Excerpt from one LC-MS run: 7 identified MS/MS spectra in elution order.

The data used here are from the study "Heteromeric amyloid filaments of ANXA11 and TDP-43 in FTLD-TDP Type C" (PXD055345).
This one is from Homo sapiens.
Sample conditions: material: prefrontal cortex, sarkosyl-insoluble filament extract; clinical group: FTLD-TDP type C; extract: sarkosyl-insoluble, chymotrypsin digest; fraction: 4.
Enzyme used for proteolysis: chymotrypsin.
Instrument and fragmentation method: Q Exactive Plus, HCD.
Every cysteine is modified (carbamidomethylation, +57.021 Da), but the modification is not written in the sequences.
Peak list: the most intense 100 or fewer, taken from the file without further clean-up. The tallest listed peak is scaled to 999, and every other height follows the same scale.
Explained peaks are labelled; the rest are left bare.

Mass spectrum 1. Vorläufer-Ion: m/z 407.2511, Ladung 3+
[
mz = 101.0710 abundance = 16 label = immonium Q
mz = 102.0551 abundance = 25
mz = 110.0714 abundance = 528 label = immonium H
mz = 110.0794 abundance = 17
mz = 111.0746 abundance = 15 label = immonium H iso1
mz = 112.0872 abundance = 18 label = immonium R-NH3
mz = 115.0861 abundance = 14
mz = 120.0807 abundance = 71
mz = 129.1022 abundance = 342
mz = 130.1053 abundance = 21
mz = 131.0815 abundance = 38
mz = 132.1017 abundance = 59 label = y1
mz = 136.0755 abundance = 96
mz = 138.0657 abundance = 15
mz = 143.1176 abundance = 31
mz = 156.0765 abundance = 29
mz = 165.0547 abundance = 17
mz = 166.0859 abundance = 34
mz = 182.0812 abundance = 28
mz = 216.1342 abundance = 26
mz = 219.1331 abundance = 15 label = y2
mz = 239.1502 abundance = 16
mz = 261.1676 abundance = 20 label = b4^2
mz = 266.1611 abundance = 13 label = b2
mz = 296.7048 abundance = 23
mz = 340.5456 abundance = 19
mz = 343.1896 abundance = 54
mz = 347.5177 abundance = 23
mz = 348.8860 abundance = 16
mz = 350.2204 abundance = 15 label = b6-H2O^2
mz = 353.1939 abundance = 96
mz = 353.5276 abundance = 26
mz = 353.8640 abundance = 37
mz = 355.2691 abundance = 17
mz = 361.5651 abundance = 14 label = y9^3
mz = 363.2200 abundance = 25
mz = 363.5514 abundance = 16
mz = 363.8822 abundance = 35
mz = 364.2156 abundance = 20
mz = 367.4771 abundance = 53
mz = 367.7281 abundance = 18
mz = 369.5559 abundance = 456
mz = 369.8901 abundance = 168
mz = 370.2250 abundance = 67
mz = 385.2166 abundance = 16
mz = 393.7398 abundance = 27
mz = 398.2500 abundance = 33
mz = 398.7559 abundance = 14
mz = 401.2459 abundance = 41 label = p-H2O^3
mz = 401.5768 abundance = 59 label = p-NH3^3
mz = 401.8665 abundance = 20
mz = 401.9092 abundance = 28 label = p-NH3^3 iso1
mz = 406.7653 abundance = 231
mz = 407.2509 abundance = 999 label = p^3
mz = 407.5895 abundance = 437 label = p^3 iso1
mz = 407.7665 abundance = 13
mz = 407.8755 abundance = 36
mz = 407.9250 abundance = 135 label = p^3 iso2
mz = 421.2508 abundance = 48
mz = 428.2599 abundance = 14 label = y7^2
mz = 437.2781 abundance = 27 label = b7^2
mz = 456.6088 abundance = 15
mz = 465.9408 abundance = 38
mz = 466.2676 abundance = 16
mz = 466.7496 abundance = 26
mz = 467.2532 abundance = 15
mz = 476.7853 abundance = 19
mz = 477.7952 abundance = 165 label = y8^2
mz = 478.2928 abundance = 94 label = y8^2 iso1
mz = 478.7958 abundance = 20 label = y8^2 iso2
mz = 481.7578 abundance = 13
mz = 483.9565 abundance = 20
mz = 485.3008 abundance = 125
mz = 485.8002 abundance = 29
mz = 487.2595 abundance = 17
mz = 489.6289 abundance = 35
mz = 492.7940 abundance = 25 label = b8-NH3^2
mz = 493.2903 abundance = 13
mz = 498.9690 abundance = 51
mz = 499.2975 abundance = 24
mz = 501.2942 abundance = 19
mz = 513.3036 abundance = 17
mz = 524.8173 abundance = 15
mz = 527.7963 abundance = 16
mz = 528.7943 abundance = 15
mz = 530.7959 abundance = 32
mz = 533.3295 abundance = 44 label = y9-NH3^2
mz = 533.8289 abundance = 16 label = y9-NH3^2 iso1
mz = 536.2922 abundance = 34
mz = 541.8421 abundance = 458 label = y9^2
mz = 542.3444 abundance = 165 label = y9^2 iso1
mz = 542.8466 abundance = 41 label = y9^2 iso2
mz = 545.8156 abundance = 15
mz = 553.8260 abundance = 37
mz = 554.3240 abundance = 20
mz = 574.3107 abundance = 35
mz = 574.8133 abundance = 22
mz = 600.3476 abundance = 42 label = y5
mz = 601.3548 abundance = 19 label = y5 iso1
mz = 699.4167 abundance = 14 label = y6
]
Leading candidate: HKVRVPRQSL
Certainty: 99%
Lower-ranked matches: none in contention

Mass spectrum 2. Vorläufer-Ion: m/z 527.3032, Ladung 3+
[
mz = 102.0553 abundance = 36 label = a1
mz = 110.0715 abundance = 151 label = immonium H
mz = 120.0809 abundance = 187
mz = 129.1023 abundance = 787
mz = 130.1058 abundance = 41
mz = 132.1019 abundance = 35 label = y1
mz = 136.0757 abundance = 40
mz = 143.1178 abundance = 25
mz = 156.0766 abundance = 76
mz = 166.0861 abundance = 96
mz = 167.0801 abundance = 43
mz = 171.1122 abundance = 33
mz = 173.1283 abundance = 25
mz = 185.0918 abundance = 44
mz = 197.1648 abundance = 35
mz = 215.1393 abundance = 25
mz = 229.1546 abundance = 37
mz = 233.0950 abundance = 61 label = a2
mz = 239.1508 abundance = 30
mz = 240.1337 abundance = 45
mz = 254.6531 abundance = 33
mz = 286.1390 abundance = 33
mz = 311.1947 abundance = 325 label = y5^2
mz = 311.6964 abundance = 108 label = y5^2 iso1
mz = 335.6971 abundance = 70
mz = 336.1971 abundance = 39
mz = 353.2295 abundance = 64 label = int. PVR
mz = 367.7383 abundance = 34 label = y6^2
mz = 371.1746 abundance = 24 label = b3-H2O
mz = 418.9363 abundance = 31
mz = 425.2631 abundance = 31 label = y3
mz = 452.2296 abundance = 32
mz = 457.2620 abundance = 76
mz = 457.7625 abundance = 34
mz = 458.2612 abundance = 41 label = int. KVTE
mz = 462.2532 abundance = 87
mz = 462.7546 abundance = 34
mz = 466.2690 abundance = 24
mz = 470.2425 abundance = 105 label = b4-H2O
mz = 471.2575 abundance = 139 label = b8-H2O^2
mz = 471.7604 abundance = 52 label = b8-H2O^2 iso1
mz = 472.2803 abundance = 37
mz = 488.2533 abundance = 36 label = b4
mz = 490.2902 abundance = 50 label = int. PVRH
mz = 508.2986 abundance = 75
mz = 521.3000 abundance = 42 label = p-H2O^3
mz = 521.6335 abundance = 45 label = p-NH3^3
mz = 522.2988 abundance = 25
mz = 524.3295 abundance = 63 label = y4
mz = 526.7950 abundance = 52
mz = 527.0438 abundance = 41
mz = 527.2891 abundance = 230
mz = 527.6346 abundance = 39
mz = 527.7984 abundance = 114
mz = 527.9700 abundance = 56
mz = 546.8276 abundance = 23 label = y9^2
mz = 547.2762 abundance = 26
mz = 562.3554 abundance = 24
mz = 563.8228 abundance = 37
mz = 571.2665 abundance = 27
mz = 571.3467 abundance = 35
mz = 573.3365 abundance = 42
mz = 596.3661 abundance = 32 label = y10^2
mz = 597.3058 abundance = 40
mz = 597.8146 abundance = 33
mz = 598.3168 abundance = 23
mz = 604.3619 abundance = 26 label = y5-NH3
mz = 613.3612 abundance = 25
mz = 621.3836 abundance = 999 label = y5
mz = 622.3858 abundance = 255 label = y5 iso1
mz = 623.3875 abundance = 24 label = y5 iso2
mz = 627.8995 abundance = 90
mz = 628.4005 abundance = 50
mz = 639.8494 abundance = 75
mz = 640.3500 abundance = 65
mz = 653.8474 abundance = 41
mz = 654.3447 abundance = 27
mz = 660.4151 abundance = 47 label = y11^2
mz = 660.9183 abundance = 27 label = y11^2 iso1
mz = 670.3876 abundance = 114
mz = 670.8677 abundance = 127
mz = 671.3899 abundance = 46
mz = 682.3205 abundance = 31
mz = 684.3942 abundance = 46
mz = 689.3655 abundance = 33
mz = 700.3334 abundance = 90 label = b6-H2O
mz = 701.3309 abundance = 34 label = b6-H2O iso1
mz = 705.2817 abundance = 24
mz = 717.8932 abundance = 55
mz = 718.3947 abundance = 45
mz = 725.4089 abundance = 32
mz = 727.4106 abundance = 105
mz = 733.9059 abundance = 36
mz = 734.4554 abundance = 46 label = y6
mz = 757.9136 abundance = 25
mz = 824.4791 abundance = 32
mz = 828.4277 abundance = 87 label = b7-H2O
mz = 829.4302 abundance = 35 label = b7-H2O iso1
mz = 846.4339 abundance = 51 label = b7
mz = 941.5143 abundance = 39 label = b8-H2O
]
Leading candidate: EMKVTEKIPVRHL
Certainty: 99%
Lower-ranked matches: none in contention

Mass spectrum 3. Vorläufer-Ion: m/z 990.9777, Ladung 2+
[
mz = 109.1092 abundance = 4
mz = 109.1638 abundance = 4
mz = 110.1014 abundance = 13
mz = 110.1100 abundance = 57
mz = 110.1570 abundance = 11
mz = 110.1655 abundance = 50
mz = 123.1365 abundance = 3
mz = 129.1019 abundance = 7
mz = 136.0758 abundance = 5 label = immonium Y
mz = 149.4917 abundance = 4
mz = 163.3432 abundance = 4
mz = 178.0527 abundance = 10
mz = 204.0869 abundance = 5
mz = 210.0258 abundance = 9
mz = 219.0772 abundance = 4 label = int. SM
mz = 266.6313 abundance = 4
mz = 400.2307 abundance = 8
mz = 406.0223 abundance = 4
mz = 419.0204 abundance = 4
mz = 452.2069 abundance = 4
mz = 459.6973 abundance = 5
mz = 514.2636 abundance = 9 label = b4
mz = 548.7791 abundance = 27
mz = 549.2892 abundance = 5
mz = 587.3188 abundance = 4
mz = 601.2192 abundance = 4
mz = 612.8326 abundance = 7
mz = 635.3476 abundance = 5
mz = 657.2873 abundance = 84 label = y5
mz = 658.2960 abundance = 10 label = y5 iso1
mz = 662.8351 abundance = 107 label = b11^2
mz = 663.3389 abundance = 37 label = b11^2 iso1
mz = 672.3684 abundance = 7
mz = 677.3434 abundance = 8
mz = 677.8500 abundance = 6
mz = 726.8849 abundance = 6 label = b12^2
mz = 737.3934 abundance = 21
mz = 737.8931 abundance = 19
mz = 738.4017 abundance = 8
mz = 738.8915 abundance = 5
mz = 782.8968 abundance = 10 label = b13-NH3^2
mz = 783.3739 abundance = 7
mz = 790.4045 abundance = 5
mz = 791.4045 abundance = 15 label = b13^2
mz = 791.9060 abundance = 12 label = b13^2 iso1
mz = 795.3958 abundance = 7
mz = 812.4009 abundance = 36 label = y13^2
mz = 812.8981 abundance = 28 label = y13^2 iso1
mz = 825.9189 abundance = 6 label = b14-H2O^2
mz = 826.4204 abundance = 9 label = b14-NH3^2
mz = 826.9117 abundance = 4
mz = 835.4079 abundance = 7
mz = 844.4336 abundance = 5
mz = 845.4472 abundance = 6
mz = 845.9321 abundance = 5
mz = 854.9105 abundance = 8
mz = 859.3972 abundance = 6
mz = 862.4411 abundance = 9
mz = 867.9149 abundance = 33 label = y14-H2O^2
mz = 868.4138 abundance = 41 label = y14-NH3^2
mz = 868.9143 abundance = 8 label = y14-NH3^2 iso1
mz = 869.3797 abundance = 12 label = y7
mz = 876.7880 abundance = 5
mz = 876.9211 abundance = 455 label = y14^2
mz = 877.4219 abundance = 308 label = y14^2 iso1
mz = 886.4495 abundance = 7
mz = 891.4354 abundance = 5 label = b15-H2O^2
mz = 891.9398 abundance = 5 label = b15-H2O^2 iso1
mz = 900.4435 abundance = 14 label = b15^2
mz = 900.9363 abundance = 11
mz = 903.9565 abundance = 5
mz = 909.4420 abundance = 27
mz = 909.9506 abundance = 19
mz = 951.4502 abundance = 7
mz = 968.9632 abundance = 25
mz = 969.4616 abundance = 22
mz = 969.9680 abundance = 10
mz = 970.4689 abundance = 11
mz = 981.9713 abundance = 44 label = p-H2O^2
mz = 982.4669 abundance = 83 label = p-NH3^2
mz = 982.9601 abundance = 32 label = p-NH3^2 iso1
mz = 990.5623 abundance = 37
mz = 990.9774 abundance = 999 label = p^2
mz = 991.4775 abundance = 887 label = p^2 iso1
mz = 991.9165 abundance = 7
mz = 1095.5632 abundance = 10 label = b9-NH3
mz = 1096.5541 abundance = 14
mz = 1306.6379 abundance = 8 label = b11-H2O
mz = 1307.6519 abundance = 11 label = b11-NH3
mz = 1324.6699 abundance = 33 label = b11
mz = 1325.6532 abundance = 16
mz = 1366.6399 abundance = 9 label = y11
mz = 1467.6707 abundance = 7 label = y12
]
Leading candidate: LDERTPRLMPDKESMY
Certainty: 99%
Lower-ranked matches: none in contention

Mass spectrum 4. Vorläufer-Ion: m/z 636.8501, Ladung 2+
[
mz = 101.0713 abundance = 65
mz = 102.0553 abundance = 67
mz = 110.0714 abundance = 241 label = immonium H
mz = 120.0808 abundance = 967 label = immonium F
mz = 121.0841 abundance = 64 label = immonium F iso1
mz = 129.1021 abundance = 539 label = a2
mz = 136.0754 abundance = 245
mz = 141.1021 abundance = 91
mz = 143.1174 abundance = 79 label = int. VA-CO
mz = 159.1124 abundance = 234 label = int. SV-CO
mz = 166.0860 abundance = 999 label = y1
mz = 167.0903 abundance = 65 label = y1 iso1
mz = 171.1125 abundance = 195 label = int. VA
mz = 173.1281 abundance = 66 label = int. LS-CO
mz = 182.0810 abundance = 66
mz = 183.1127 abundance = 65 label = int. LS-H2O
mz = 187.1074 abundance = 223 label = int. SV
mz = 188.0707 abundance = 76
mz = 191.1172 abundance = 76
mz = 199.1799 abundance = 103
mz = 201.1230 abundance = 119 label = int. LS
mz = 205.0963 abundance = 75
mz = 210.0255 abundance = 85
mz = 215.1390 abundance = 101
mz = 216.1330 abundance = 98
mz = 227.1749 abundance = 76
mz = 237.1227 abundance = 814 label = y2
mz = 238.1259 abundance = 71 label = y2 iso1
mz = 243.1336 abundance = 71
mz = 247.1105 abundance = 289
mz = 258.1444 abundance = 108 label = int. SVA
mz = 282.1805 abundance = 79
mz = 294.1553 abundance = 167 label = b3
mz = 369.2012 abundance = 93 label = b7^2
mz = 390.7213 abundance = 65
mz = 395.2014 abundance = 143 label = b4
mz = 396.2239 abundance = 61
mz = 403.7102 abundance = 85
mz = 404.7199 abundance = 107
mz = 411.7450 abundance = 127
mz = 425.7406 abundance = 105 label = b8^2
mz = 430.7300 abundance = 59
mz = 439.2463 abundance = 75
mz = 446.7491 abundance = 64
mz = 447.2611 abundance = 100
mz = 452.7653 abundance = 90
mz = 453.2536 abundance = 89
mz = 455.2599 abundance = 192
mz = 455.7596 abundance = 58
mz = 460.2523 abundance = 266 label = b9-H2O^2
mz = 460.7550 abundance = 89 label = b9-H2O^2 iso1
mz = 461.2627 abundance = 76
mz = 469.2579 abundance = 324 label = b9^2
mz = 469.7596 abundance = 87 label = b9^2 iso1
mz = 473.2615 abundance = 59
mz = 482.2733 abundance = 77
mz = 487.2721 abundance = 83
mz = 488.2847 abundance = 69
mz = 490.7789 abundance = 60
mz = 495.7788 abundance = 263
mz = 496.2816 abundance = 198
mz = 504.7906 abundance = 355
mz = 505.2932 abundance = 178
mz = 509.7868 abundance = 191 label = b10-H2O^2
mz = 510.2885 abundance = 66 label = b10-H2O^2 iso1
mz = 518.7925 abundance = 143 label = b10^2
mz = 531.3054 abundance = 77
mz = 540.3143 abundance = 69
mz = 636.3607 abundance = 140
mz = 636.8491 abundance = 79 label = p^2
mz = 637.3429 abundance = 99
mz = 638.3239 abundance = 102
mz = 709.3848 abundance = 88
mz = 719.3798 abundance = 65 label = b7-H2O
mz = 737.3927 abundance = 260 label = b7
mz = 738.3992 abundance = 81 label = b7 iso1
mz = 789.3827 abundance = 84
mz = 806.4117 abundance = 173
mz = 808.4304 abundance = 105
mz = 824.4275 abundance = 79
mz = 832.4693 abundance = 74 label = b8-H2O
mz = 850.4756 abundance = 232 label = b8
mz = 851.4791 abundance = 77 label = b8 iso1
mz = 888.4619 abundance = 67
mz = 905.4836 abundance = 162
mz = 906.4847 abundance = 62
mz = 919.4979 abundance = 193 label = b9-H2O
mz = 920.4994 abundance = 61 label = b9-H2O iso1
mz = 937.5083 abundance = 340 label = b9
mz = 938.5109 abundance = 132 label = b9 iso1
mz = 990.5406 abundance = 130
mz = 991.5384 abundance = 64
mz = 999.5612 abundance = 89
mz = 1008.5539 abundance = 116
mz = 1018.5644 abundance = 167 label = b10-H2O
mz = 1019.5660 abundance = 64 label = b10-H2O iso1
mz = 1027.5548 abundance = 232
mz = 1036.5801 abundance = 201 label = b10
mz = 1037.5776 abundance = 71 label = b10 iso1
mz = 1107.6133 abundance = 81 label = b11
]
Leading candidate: VGHTKDVLSVAF
Certainty: 99%
Lower-ranked matches: none in contention

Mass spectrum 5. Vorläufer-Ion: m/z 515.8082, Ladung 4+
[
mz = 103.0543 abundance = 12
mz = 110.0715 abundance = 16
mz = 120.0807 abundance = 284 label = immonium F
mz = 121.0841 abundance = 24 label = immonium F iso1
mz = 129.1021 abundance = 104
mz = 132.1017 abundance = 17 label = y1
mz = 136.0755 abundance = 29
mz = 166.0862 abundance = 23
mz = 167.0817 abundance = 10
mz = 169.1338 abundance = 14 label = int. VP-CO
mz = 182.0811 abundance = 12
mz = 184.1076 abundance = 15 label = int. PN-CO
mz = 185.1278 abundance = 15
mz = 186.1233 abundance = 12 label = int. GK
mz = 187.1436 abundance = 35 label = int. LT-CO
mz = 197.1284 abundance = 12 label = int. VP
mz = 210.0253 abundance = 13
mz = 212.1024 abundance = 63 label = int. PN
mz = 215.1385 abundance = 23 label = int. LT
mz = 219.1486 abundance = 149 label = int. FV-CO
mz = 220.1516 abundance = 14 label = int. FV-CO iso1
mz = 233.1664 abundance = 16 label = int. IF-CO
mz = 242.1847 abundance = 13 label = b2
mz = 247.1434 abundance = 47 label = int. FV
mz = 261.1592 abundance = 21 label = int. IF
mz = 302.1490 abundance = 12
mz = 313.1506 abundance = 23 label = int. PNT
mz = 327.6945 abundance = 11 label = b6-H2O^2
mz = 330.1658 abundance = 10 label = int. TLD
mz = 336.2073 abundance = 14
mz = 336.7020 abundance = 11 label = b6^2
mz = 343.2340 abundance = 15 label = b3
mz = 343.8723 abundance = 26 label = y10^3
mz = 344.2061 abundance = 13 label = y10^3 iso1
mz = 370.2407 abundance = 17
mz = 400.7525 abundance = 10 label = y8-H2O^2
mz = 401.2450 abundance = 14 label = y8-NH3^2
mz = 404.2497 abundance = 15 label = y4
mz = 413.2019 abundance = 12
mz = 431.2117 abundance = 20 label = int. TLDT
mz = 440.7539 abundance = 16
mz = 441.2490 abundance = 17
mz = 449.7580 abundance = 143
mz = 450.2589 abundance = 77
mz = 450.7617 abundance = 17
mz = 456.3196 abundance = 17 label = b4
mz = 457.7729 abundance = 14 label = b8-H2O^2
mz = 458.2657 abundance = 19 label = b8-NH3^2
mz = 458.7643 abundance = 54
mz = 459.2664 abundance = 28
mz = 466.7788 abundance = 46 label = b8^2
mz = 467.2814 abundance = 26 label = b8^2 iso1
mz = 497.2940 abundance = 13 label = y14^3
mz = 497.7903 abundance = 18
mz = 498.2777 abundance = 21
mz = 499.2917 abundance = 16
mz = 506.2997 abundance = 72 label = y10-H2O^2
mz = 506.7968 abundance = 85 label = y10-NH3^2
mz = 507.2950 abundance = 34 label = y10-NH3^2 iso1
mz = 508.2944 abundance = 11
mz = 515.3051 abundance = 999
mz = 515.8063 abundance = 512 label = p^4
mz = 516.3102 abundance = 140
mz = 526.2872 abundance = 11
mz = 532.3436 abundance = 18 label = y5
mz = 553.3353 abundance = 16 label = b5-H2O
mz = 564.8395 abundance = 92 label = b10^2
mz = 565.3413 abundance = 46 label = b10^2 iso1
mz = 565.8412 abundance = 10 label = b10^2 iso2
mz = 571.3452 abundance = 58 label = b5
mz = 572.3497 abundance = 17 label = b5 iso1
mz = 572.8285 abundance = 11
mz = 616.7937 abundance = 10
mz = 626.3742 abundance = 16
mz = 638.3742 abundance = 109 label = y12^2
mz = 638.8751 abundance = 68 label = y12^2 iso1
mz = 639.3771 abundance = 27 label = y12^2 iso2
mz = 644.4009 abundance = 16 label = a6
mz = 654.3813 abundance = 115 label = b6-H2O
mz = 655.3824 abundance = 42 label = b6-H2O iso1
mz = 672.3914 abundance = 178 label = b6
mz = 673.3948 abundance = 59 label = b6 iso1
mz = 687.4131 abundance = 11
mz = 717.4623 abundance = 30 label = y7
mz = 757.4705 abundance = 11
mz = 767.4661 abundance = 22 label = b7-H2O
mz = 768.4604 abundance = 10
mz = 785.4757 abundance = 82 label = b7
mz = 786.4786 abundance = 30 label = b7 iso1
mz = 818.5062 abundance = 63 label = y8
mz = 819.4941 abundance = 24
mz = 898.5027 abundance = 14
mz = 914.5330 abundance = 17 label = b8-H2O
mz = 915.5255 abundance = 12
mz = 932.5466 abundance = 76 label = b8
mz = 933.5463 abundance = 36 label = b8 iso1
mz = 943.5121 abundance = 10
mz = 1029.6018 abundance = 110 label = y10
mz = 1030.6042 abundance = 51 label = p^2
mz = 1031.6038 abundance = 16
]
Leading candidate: KLTLDTIFVPNTGKKSGKL
Certainty: 99%
Lower-ranked matches: none in contention

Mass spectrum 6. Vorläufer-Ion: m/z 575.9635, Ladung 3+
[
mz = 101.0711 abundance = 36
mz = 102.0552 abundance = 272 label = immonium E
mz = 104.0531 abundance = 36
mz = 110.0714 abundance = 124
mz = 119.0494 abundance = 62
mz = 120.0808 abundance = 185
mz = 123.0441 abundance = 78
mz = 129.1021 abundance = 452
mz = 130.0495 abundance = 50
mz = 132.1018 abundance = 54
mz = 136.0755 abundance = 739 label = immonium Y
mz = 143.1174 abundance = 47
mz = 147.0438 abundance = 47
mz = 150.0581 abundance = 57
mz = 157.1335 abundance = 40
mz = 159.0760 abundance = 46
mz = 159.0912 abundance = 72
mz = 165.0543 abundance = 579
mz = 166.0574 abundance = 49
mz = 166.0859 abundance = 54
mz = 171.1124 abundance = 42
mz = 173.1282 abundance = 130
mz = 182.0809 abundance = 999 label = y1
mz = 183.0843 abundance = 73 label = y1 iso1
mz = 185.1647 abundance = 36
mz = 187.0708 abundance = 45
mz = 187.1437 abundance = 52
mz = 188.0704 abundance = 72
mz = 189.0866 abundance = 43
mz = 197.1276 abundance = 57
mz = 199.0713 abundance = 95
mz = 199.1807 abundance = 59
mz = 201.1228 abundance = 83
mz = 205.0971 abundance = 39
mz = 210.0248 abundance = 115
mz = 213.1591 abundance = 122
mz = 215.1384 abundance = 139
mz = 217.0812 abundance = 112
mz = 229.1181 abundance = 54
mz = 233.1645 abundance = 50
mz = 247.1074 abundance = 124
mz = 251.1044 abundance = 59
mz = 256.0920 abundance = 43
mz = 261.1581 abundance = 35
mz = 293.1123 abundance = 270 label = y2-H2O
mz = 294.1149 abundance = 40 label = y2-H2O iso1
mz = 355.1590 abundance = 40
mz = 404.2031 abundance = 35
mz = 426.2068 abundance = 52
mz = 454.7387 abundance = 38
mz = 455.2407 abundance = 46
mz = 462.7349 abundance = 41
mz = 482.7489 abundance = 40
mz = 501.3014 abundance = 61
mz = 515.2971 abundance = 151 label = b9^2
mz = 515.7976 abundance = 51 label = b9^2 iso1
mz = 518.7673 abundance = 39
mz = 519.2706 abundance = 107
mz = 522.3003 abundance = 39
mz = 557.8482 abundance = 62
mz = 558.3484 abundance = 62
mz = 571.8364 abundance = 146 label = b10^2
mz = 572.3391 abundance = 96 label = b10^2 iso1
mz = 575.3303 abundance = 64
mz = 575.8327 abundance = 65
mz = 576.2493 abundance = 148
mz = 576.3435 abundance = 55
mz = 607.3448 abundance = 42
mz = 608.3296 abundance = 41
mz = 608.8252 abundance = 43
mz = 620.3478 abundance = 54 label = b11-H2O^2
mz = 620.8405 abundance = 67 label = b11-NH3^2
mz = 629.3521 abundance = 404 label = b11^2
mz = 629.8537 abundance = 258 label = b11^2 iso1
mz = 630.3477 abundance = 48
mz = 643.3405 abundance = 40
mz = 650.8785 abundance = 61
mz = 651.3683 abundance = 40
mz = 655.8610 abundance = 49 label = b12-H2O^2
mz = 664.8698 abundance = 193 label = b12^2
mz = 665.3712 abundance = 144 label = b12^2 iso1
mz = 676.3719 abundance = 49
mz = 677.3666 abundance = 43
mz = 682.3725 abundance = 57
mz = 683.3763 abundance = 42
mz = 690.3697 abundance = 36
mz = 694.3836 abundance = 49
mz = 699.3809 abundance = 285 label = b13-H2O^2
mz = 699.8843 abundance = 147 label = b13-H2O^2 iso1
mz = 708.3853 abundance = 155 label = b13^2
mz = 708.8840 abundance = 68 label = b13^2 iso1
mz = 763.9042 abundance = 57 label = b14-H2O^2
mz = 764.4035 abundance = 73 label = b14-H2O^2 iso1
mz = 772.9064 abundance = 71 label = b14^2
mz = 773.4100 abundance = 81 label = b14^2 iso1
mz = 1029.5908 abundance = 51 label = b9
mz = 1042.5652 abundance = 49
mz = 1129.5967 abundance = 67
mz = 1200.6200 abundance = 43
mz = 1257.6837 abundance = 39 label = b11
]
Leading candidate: KSAICRVTLLDASEY
Certainty: 99%
Lower-ranked matches: none in contention

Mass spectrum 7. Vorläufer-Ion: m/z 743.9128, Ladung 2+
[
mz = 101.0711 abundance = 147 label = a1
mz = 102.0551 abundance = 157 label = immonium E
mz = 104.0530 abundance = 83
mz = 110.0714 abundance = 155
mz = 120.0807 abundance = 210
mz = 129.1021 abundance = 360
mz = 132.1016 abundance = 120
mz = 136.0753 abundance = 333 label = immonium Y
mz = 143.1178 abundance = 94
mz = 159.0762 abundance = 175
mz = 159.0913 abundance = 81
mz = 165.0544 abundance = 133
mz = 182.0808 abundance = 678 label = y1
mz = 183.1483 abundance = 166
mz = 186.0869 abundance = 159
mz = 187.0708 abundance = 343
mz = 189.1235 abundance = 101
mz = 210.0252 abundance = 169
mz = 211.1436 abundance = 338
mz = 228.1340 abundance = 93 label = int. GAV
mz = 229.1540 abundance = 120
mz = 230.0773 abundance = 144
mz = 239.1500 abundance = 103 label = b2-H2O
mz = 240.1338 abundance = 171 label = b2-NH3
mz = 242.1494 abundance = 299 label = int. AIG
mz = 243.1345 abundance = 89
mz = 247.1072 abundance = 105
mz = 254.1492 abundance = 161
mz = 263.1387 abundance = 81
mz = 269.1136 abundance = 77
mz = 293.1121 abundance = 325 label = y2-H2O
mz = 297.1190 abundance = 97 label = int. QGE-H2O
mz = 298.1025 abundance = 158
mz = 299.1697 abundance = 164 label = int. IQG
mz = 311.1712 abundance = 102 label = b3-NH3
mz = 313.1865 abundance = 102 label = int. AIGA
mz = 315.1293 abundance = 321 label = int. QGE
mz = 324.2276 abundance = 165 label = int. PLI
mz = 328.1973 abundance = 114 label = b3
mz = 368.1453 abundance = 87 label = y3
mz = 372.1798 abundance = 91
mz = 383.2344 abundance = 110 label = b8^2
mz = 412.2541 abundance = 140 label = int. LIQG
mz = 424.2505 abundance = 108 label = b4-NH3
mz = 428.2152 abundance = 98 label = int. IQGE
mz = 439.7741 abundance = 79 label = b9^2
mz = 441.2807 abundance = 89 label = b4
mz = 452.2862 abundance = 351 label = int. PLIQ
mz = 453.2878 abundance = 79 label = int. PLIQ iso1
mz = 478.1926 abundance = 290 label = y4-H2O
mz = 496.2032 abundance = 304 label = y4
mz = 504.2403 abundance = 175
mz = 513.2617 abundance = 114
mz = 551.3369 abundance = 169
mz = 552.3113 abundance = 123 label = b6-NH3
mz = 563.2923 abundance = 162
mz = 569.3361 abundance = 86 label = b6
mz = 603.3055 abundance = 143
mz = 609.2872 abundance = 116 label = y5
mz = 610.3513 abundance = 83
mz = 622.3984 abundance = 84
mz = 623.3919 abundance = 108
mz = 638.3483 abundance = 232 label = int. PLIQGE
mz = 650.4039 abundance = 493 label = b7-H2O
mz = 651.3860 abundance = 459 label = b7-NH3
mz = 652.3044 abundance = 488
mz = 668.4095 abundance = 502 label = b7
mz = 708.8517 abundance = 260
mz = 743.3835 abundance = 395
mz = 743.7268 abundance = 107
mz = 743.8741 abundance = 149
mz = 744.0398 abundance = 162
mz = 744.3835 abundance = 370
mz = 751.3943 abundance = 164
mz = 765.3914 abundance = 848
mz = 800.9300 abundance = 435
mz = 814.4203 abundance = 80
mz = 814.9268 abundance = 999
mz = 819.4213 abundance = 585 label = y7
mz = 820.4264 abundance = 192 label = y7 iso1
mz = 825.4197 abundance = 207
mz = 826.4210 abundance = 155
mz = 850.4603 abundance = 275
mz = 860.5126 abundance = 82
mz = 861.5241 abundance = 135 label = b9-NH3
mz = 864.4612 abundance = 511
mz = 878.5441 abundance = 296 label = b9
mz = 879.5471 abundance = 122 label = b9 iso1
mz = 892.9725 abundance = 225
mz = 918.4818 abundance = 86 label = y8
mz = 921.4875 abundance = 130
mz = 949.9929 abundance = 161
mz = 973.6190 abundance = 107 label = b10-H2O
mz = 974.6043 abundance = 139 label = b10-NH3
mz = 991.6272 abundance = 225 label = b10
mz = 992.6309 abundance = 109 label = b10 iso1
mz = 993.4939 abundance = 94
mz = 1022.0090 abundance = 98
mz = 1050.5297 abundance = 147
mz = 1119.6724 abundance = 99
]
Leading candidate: QKAIGAVPLIQGEY
Certainty: 99%
Lower-ranked matches: none in contention